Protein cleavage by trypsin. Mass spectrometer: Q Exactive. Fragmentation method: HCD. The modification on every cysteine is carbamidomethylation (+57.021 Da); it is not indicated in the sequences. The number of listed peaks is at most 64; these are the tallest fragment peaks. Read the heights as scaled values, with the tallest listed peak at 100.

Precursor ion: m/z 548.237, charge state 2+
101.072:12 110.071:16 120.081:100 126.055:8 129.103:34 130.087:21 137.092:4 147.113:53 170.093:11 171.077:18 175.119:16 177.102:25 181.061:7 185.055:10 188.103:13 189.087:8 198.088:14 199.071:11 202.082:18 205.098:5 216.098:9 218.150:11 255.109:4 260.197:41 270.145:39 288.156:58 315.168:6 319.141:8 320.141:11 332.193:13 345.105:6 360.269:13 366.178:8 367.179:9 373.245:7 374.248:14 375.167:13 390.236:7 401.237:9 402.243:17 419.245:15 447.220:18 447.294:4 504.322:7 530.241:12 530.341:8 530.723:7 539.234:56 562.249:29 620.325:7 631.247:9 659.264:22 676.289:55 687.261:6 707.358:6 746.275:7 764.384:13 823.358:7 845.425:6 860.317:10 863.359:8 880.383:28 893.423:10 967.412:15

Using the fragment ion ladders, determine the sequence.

The precursor's neutral mass is 1094.459 Da, given m/z 548.237 and charge 2+.

y series (read from the C-terminus; start 19.018, water plus a proton):
y1 147.113: +128.095 = K
y2 218.150: +71.037 = A
y3 332.193: +114.043 = N
y4 447.220: +115.027 = D
y5 562.249: +115.029 = D
y6 676.289: +114.040 = N
y7 823.358: +147.069 = F
y8 880.383: +57.025 = G
y9 967.412: +87.029 = S
From the last y ion to the whole peptide (MH+): 128.05 = Q

matched_peptide = QSGFNDDNAK; calculated_mass = 1094.463 Da.

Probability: 0.99
Fragment ions:
a1	101.072
immonium F	120.081
y1-H2O	129.103
y1-NH3	130.087
y1	147.113
int(GF-CO)	177.102
a2	188.103
b2-H2O	198.088
b2-NH3	199.071
int(GF)	205.098
b2	216.098
y2	218.150
b3-H2O	255.109
y3-NH3	315.168
int(GFN)	319.141
y3	332.193
int(NDD)	345.105
y4	447.220
p-H2O++	539.234
y5	562.249
b6-H2O	631.247
y6-NH3	659.264
y6	676.289
b7-H2O	746.275
y7	823.358
b8-H2O	860.317
y8-NH3	863.359
y8	880.383
y9	967.412